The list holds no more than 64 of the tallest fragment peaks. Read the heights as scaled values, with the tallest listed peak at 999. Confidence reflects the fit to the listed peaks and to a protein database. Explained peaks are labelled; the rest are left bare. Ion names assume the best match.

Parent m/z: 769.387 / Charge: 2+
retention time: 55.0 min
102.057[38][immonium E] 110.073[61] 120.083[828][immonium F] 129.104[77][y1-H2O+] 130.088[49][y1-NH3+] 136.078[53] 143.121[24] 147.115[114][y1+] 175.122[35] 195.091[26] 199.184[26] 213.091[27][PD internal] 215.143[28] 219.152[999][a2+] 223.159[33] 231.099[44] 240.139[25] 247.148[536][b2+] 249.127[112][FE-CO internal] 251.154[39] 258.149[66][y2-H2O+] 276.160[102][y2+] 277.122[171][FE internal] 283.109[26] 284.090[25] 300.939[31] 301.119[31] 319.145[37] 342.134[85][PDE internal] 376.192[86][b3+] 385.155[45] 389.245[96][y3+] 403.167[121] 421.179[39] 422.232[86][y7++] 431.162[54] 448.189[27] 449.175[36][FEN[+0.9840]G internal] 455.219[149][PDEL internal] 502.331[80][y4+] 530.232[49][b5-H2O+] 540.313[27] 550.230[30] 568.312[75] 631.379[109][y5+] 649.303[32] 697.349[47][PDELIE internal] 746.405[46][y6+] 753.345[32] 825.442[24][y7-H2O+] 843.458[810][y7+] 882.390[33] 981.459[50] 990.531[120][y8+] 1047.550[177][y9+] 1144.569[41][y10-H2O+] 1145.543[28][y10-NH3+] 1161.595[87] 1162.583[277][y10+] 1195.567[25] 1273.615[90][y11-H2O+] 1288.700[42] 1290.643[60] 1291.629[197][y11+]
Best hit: VFEN[+0.9840]GFPDELIEK, 0.99
Modified residues: deamidation on N4; Chemical formula: C71H104N14O24; Intensity explained: 81%; Cleavages seen: 11 of 12; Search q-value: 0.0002; From protein: Phosphopentomutase (deoB, A0A1D2KBN2); Residues: 104-116; Taxon: Brochothrix thermosphacta; Precursor neutral mass: 1536.759 Da; Residues whose order the peaks leave open: V1-F2

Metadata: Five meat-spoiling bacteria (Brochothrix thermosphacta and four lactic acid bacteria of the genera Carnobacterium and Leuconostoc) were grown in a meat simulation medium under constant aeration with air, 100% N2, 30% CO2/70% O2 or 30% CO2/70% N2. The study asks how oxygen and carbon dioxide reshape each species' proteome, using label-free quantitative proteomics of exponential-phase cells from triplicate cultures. Sample conditions: material: bacterial cells; medium: meat simulation medium; time: exponential growth phase. Digestion was done with trypsin. For these measurements the instrument was Q Exactive HF-X and fragmentation was done by HCD.